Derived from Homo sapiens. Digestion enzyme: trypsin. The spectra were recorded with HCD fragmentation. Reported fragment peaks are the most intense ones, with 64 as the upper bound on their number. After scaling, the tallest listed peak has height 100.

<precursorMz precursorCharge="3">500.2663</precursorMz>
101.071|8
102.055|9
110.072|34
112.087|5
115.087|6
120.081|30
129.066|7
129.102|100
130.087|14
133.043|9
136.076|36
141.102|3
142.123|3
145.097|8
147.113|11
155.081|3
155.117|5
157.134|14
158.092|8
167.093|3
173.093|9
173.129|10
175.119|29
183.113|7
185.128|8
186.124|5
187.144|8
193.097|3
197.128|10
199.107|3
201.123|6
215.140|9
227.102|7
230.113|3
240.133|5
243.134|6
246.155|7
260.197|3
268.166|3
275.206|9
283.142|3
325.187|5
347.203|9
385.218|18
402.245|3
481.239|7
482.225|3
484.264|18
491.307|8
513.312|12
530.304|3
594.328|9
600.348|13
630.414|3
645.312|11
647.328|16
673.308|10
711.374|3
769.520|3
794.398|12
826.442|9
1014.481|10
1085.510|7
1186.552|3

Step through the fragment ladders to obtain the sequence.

The precursor is at m/z 500.2663, its charge is 3+, and its neutral mass is 1497.777 Da.

Take water plus a proton (19.018) as the start and read the y series from the C-terminus:
y1 175.119: +156.101 = R
y2 246.155: +71.036 = A
y3 347.203: +101.048 = T
y4 484.264: +137.061 = H
y5 647.328: +163.064 = Y
y6 794.398: +147.070 = F
y8 1014.481: +220.083 = tentatively G + Y, order unknown
y9 1085.510: +71.029 = A
y10 1186.552: +101.042 = T
The whole peptide (MH+) lies 312.23 above the last y ion, matching an unread stretch

Partial sequence: <gap 312.23>TA<gap 220.083>FYHTAR.

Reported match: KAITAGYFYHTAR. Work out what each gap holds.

312.23 = KAI (calculated 312.216)
220.083 = GY (calculated 220.085)
Its calculated mass is 1497.773 Da, and the precursor gives 1497.777.

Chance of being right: 0.99
Ions assigned: imm(H) = 110.07, imm(R-17) = 112.09, imm(F) = 120.08, imm(Y) = 136.08, y1-17 = 158.09, y1 = 175.12, b2-17 = 183.11, TAG internal = 230.11, y2 = 246.16, y3 = 347.20, y4 = 484.26, y5 = 647.33, y6 = 794.40, y8 = 1014.48, y9 = 1085.51, y10 = 1186.55